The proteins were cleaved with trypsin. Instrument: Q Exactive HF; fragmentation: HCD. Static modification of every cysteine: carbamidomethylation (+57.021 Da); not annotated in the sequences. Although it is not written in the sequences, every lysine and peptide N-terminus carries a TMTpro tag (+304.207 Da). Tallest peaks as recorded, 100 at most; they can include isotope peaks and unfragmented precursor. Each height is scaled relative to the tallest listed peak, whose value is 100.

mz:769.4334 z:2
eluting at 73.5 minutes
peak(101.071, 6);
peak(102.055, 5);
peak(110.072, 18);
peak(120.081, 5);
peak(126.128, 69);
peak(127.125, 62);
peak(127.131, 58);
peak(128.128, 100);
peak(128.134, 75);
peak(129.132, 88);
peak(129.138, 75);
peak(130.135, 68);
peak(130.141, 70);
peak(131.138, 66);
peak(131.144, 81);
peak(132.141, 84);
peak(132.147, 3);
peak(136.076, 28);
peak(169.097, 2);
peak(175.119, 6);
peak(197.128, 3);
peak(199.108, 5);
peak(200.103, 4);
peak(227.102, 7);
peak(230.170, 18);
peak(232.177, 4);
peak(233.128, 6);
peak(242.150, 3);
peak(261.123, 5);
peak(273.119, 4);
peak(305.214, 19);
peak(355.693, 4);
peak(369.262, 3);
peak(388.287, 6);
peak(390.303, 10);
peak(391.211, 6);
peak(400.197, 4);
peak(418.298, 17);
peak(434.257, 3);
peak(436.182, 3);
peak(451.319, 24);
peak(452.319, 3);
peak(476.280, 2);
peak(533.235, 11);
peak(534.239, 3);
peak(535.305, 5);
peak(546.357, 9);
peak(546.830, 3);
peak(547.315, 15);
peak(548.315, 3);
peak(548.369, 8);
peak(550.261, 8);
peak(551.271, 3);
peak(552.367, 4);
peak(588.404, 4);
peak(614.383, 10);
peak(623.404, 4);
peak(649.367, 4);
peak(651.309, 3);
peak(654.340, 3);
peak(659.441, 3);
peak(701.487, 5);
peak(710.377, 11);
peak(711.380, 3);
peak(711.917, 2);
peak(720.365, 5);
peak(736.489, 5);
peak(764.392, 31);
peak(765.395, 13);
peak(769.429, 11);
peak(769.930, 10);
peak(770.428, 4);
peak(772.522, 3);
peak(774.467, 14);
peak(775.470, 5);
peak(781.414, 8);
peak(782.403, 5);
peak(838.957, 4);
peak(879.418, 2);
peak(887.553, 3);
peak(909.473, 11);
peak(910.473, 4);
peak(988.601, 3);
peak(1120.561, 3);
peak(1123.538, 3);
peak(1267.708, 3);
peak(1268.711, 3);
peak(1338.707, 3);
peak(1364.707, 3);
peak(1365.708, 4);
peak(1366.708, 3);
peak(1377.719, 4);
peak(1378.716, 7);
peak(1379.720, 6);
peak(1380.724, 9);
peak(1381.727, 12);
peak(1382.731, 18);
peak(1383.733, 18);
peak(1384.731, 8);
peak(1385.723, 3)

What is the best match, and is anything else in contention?
#1 LQIDLTPYRD | almost certain

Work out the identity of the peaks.
imm. Q 101.07; tag reporter 126.13; tag reporter 127.13; tag reporter 127.13; tag reporter 128.13; tag reporter 128.13; tag reporter 129.13; tag reporter 129.14; tag reporter 130.14; tag reporter 130.14; tag reporter 131.14; tag reporter 131.14; tag reporter 132.14; tag reporter 132.15; imm. Y 136.08; y2-NH3 273.12; tag ion 305.21; a1 390.30; b1 418.30; y3-NH3 436.18; y4-NH3 533.24; y4-NH3 M+1 534.24; b2 546.36; y4 550.26; y5 651.31; b3 659.44; y6 764.39; y6 M+1 765.40; precursor²⁺ 769.43; precursor²⁺ M+1 769.93; precursor²⁺ M+2 770.43; b4 774.47; b4 M+1 775.47; y7 879.42; b5 887.55; b6 988.60; y9 1120.56

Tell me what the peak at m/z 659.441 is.
What appears at m/z 659.441 is b3, namely the first 3 residues (LQI), charge 1+.